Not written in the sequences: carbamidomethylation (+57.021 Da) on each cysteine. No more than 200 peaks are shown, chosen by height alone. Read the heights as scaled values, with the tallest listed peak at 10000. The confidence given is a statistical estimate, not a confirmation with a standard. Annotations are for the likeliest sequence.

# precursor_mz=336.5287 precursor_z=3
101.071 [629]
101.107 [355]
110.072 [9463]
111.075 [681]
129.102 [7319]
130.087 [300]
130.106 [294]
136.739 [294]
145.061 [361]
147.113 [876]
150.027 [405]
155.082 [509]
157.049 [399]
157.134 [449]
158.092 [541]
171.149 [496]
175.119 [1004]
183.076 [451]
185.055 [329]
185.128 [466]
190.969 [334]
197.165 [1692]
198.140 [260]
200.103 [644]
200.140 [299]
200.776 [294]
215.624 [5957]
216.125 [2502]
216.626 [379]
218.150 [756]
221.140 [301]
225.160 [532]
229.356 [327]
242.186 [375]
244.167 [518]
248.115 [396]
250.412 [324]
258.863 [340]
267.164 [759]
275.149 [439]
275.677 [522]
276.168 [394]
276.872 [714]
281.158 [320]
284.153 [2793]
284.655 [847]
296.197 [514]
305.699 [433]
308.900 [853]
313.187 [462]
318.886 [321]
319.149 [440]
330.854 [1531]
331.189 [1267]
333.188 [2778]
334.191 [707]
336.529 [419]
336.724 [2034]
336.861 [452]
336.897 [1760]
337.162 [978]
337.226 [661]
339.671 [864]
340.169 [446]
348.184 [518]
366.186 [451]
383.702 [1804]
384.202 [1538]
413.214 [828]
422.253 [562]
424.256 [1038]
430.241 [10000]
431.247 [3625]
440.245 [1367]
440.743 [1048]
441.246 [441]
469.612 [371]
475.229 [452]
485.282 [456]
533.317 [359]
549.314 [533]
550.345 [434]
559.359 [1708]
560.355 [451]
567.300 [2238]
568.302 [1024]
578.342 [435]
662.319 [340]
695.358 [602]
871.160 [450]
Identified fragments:
- y1+ +R, 175.12
- y2+ +T, 276.17
- y3+ +G, 333.19
- y4+ +P, 430.24
- y4++, 215.62
- y5+ +H, 567.30
- y5++, 284.15
- y6+ +Q, 695.36
- y6++, 348.18
- y7++ +A, 383.70
- y8++ +I, 440.25
- b2+ +KI, 242.19
- b5+ +AQH, 578.34
- y1-NH3+, 158.09
- y4-NH3+, 413.21
- y5-H2O++, 275.15
- y6-NH3++, 339.67
- b2-NH3+, 225.16
- b3-NH3+, 296.20
- b4-NH3+, 424.26
- b5-NH3++, 281.16
- a1+, 101.11
- a5+, 550.35
- p-NH3+++, 330.85
- p+++, 336.53
- int. PG, 155.08
- int. IA-CO, 157.13
- int. IA, 185.13
- int. AQ, 200.10
- int. IAQ, 313.19
- int. AQH, 337.16
- immonium Q, 101.07
- immonium H, 110.07
- immonium H M+1, 111.08
- y4++ M+1, 216.13
- y4++ M+2, 216.63
- y5++ M+1, 284.66
- p-NH3+++ M+1, 331.19
- y3+ M+1, 334.19
- p+++ M+1, 336.86
- y6-NH3++ M+1, 340.17
- y7++ M+1, 384.20
- y4+ M+1, 431.25
- y8++ M+1, 440.74
- y8++ M+2, 441.25
- y5+ M+1, 568.30
Proposed peptides: {"KIAQHPGTR": "secure, 99%"}
Modifications: none
Precursor mass error: -2.9 ppm
Share of listed intensity explained: 68%
From protein: 2-oxoglutarate dehydrogenase E1 component (sucA, A0AAW9D6F2)
Position in protein: 479-487
Taxon: Burkholderia thailandensis
Observed mass: 1006.564 Da
Order not shown by the fragments: none

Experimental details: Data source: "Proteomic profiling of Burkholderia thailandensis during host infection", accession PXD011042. Species listed for the study: Homo sapiens and Burkholderia thailandensis. Conditions of this sample: extract: total lysate (input); fraction: gel band 9. Proteins were proteolysed with trypsin. The spectra were recorded on Q Exactive.